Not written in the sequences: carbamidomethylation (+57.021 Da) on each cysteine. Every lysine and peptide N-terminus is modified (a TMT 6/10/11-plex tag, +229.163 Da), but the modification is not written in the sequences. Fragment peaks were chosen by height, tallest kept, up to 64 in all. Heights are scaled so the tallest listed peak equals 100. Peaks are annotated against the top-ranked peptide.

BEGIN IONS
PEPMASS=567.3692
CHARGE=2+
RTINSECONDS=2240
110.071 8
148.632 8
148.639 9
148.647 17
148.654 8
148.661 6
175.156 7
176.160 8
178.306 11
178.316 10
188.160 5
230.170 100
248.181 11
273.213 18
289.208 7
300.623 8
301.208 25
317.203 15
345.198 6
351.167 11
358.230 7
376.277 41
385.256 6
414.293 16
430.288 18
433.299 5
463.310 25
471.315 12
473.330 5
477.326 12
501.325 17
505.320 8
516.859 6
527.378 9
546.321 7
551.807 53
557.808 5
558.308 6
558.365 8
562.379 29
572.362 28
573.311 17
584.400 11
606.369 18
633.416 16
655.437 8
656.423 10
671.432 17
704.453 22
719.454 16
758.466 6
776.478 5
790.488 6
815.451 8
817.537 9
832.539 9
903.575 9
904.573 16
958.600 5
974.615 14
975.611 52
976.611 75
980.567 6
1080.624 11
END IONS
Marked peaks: 376.277 [y1], 463.310 [y2], 562.379 [y3], 633.416 [y4], 704.453 [y5], 817.537 [y6], 317.203 [b1], 430.288 [b2], 501.325 [b3], 572.362 [b4], 671.432 [b5], 758.466 [b6], 289.208 [a1], 473.330 [a3], 558.365 [precursor-H2O^2], 230.170 [cleaved tag]
Potential peptides:
1. SLAAVSK | firm
Mods: only the fixed ones
Elemental formula: C45[13C]8H94N10[15N]2O14
Monoisotopic mass: 1132.7222 Da
Precursor mass error: +1.5 ppm
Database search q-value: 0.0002
Precursor neutral mass: 1132.724 Da
Order not shown by the fragments: none

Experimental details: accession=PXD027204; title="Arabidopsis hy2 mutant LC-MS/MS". Taxon: Arabidopsis thaliana. Sample conditions: strain: Col-4; material: seedlings; genotype: wild type; medium: half-strength Murashige and Skoog, 1% sucrose, agar; fraction: 5. The proteins were cleaved with trypsin. The spectra come from Orbitrap Fusion Lumos, and fragmentation was by HCD.